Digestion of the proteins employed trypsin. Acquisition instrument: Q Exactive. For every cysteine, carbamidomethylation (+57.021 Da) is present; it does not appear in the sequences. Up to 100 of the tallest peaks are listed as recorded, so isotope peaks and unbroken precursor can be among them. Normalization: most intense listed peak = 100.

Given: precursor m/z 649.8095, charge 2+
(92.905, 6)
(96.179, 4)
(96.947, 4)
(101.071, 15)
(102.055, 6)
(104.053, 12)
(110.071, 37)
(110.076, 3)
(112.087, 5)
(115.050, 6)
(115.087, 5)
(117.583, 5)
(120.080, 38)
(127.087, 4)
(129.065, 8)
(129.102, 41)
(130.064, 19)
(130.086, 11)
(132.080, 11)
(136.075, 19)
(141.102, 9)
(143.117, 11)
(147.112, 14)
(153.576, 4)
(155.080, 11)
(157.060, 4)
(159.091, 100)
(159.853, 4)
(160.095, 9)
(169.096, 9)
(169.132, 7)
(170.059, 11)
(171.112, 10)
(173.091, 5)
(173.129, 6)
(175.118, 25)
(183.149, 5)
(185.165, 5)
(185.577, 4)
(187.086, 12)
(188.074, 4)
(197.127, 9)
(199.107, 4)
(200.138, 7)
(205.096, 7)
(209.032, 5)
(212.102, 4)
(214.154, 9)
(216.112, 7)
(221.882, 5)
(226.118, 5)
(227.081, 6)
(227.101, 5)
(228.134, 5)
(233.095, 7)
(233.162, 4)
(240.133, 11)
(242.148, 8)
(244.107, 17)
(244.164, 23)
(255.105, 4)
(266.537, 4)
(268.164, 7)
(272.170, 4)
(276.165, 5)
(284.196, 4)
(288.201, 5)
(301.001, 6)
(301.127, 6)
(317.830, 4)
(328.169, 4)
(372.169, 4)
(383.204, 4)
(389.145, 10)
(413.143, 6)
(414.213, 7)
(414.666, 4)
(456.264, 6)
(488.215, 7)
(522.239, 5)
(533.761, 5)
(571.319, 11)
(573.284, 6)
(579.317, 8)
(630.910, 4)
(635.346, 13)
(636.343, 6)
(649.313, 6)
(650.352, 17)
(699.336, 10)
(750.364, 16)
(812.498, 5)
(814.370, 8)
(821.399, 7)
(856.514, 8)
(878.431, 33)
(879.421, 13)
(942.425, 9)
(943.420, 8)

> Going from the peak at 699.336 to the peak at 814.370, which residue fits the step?
The observed gap, 115.034, agrees with the residue mass of aspartate (D), 115.027.

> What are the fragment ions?
y(1) +R 175.118; y(2) +T 276.165; y(5) +YM(+15.99)L 699.336; y(6) +D 814.370; y(8) +GA 942.425; b(2) +LG 171.112; b(4) +WG 414.213; y(5)-CH4SO 635.346; y(8)-CH4SO 878.431; a(2) 143.117; internal GWG 301.127; M immonium 104.053; R-NH3 immonium 112.087; Y immonium 136.075; W immonium 159.091; W immonium isotope 160.095; y(5)-CH4SO isotope 636.343

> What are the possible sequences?
LGWGADYM(+15.99)LTR
Confidence: 99%
Close rivals: none found